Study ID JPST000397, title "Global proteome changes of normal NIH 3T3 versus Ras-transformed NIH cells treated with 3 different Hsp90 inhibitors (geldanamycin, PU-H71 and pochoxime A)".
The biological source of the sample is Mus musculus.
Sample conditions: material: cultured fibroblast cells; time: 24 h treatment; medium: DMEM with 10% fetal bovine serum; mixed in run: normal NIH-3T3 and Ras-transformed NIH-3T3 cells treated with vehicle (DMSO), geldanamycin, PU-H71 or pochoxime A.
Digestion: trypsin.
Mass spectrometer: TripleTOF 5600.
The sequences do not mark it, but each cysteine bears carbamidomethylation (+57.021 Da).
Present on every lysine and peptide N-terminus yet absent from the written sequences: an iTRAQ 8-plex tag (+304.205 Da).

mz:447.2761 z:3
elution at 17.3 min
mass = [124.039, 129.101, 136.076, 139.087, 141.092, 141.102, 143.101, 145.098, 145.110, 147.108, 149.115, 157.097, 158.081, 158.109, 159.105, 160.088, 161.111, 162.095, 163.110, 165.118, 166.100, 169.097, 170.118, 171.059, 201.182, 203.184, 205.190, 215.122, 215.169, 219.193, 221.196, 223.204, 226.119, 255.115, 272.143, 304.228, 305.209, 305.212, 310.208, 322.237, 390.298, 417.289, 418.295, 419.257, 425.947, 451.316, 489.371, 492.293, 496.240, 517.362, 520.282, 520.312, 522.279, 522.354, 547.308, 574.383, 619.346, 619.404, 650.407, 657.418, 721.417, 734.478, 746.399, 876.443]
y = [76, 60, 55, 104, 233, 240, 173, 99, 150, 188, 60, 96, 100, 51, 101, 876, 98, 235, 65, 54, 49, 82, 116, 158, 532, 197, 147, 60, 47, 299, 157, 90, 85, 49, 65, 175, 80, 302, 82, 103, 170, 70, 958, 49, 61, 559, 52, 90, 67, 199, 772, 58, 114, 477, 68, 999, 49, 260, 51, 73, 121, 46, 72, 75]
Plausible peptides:
#1 LVGM(ox)PAK (prob. 99%)
Modifications: oxidation on M4
Chemical formula: C46[13C]14H106N14[15N]2O15S
Theoretical neutral mass: 1338.8155 Da
Error: -6.7 ppm
Explained intensity: 38%
Protein match: Stress-70 protein, mitochondrial (Hspa9, P38647)
Taxon: Mus musculus
Residues the ladder does not order: none
Marked peaks:
451.316: y1 +K
522.354: y2 +A
619.404: y3 +P
310.208: y3++
418.295: b1 +L
517.362: b2 +V
574.383: b3 +G
721.417: b4 +M(ox)
657.418: b4-CH4SO
390.298: a1
489.371: a2
425.947: precursor-CH4SO+++
305.212: cleaved tag